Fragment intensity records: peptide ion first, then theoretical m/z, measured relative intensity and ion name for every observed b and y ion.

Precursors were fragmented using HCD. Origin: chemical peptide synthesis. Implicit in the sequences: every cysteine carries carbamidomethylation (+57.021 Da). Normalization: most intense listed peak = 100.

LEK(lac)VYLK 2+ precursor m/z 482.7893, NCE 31
147.113 [93] [y(1)]
243.134 [48] [b(2)]
260.197 [34] [y(2)]
361.726 [6] [y(5)++]
423.260 [38] [y(3)]
426.247 [14] [y(6)++]
443.250 [26] [b(3)]
522.329 [33] [y(4)]
542.318 [13] [b(4)]
705.382 [6] [b(5)]
722.445 [100] [y(5)]
851.487 [76] [y(6)]

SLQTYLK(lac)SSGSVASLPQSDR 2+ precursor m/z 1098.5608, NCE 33
175.119 [26] [y(1)]
201.123 [11] [b(2)]
329.182 [7] [b(3)]
377.178 [7] [y(3)]
430.230 [6] [b(4)]
593.293 [6] [b(5)]
602.289 [100] [y(5)]
706.377 [5] [b(6)]
715.373 [16] [y(6)]
802.405 [24] [y(7)]
802.418 [24] [y(15)++]
873.442 [32] [y(8)]
972.511 [12] [y(9)]
1059.543 [10] [y(10)]
1116.564 [28] [y(11)]
1203.596 [28] [y(12)]
1290.628 [84] [y(13)]
1490.745 [44] [y(14)]
1603.829 [22] [y(15)]
1766.892 [10] [y(16)]
1867.940 [6] [y(17)]

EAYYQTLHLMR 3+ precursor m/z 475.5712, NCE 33
175.119 [100] [y(1)]
201.087 [54] [b(2)]
278.655 [41] [y(4)++]
306.159 [28] [y(2)]
335.197 [11] [y(5)++]
385.721 [17] [y(6)++]
419.243 [51] [y(3)]
449.750 [14] [y(7)++]
531.282 [18] [y(8)++]
556.302 [79] [y(4)]
669.386 [43] [y(5)]
770.434 [84] [y(6)]
898.493 [37] [y(7)]
1061.556 [6] [y(8)]

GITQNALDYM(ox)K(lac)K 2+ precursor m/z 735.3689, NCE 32
147.113 [21] [y(1)]
171.113 [52] [b(2)]
272.160 [100] [b(3)]
347.229 [19] [y(2)]
400.219 [23] [b(4)]
494.264 [9] [y(3)]
585.299 [3] [b(6)]
599.792 [5] [y(9)++]
657.328 [18] [y(4)]
772.355 [7] [y(5)]
813.410 [3] [b(8)]
885.439 [21] [y(6)]
956.476 [10] [y(7)]
976.473 [6] [b(9)]
1070.519 [24] [y(8)]
1198.577 [5] [y(9)]
1299.625 [10] [y(10)]
1323.625 [1] [b(11)]
1412.709 [1] [y(11)]

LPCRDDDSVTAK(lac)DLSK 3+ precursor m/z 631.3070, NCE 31
147.113 [68] [y(1)]
211.144 [11] [b(2)]
234.145 [20] [y(2)]
331.690 [1] [y(5)++]
347.229 [26] [y(3)]
367.208 [7] [y(6)++]
417.732 [17] [y(7)++]
436.682 [4] [b(7)++]
462.256 [21] [y(4)]
480.198 [4] [b(8)++]
615.775 [4] [b(11)++]
642.303 [2] [b(5)]
662.372 [51] [y(5)]
683.323 [4] [y(12)++]
733.409 [50] [y(6)]
757.330 [4] [b(6)]
834.457 [100] [y(7)]
873.404 [1] [b(15)++]
889.915 [1] [y(15)++]
933.525 [7] [y(8)]
1020.557 [10] [y(9)]
1250.611 [3] [y(11)]

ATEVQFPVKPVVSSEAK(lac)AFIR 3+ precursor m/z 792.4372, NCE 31
173.092 [44] [b(2)]
175.119 [62] [y(1)]
288.203 [46] [y(2)]
302.135 [75] [b(3)]
353.716 [1] [y(5)++]
389.235 [6] [y(6)++]
401.203 [50] [b(4)]
435.271 [22] [y(3)]
497.272 [4] [y(8)++]
506.309 [50] [y(4)]
529.262 [12] [b(5)]
549.303 [4] [b(10)++]
598.837 [2] [b(11)++]
639.856 [1] [y(11)++]
676.330 [9] [b(6)]
688.383 [11] [y(12)++]
706.425 [39] [y(5)]
735.404 [2] [b(14)++]
752.430 [25] [y(13)++]
773.383 [3] [b(7)]
777.462 [45] [y(6)]
801.964 [2] [y(14)++]
850.491 [44] [y(15)++]
872.451 [3] [b(8)]
906.504 [30] [y(7)]
924.025 [20] [y(16)++]
935.501 [9] [b(17)++]
971.020 [3] [b(18)++]
988.054 [28] [y(17)++]
993.536 [28] [y(8)]
1000.546 [1] [b(9)]
1037.588 [7] [y(18)++]
1044.554 [2] [b(19)++]
1080.568 [63] [y(9)]
1102.110 [14] [y(19)++]
1179.637 [17] [y(10)]
1196.667 [9] [b(11)]
1278.705 [8] [y(11)]
1295.736 [2] [b(12)]
1375.758 [100] [y(12)]
1503.853 [5] [y(13)]
1699.974 [5] [y(15)]

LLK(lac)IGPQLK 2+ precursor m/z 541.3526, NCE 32
147.113 [58] [y(1)]
227.175 [36] [b(2)]
260.197 [47] [y(2)]
299.202 [1] [b(5)++]
347.729 [1] [b(6)++]
388.255 [1] [y(3)]
411.758 [1] [b(7)++]
427.292 [52] [b(3)]
428.269 [36] [y(7)++]
484.811 [8] [y(8)++]
485.308 [19] [y(4)]
540.376 [3] [b(4)]
542.330 [100] [y(5)]
597.397 [2] [b(5)]
655.414 [72] [y(6)]
855.530 [68] [y(7)]
968.614 [13] [y(8)]

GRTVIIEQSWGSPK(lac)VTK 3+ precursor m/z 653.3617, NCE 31
147.113 [100] [y(1)]
158.092 [20] [b(3)++]
248.160 [34] [y(2)]
264.169 [1] [b(5)++]
320.711 [11] [b(6)++]
347.229 [27] [y(3)]
385.232 [8] [b(7)++]
414.246 [3] [b(4)]
492.777 [7] [b(9)++]
527.330 [48] [b(5)]
585.817 [9] [b(10)++]
614.328 [7] [b(11)++]
640.414 [57] [b(6)]
644.398 [53] [y(5)]
716.378 [4] [y(12)++]
731.430 [14] [y(6)]
769.457 [35] [b(7)]
772.920 [10] [y(13)++]
788.451 [92] [y(7)]
806.428 [15] [b(14)++]
897.515 [59] [b(8)]
974.531 [27] [y(8)]
984.547 [19] [b(9)]
1061.563 [31] [y(9)]
1314.680 [2] [b(12)]